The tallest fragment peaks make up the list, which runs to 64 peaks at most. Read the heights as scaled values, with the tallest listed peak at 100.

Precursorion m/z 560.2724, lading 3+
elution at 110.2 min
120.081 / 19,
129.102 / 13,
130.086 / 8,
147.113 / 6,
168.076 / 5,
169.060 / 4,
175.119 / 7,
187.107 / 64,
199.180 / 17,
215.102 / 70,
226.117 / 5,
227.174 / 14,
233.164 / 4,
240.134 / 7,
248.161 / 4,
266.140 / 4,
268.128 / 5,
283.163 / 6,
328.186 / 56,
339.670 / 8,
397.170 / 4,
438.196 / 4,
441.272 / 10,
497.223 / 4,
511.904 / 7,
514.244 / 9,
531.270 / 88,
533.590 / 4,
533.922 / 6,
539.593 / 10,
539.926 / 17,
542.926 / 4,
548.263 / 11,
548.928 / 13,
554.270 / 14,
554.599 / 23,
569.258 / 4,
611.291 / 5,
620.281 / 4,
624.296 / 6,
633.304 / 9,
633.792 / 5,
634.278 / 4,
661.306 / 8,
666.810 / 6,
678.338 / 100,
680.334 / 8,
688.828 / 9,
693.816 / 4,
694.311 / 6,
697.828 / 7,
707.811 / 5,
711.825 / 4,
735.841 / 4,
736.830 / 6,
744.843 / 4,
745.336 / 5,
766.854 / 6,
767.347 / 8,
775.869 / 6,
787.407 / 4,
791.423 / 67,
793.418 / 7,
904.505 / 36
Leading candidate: QGVEIVVESTGFFTK and a calcium ion in place of two protons (+37.947 Da), position not fixed by the fragments, 35%; else something else, 65%
Measured neutral mass: 1677.795 Da
Fragment annotation:
- 120.081: immonium F
- 129.102: y_1-18
- 130.086: y_1-17
- 147.113: y_1
- 168.076: b_2-18
- 169.060: b_2-17
- 248.161: y_2
- 268.128: b_3-17
- 397.170: b_4-17
- 554.270: parent-18(3+)
- 554.599: parent-17(3+)
- 624.296: y_11-18(2+)
- 633.304: y_11(2+)
- 688.828: y_12-18(2+)
- 697.828: y_12(2+)
- 767.347: y_14-17(2+)
- 775.869: y_14(2+)
- 787.407: y_7

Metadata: Species: Bacillus atrophaeus ATCC 9372. Conditions of this sample: strain: ATCC 9372; material: spores; extract: SDS-PAGE single band, trypsin digest. The protein sample was treated with trypsin for digestion. Instrument = Q Exactive HF.